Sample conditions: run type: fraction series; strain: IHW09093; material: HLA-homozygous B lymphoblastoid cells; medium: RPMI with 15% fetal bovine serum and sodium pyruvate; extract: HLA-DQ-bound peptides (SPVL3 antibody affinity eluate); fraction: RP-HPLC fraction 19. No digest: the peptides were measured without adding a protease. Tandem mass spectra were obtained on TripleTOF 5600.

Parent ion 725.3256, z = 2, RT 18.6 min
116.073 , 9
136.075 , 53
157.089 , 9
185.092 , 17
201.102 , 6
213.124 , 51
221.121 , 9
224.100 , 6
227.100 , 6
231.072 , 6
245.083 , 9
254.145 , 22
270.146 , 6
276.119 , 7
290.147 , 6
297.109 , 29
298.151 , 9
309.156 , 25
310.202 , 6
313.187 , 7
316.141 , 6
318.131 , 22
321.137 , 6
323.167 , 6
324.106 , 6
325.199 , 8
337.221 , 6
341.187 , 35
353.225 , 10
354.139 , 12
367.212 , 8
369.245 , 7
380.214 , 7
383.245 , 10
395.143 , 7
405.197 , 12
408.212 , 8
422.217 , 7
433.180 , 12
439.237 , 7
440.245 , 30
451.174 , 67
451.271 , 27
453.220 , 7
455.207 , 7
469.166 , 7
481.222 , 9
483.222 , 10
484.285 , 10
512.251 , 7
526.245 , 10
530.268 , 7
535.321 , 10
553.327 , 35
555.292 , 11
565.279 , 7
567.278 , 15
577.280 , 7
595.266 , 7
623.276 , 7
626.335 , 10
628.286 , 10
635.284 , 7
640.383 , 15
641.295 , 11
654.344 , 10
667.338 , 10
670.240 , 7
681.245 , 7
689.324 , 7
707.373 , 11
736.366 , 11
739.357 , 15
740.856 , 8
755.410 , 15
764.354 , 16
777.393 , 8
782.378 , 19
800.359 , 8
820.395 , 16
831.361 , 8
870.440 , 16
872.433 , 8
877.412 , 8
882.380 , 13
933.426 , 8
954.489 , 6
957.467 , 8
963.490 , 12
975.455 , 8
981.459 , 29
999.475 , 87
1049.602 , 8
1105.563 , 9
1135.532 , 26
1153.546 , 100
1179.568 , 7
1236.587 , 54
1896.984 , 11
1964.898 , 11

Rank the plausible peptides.
* SPGVVISDDEPGYD - 0.99

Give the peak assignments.
b12: 1153.55
b10: 999.48
y4: 451.17
Y immonium: 136.08
b4: 341.19
b6: 553.33
b5: 440.25
y2: 297.11
b10-H2O: 981.46
b12-H2O: 1135.53
b2: 185.09
b9: 870.44
b8: 755.41
b7: 640.38
y4-H2O: 433.18
y3: 354.14
b6-H2O: 535.32
int PGVV: 353.23
int DE: 245.08
a4: 313.19
b4-H2O: 323.17
b3-H2O: 224.10

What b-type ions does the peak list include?
b2, b4, b5, b6, b7, b8, b9, b10 and b12.

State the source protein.
Hypoxanthine-guanine phosphoribosyltransferase (HPRT1, P00492), residues 5 to 18.

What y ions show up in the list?
y2, y3 and y4.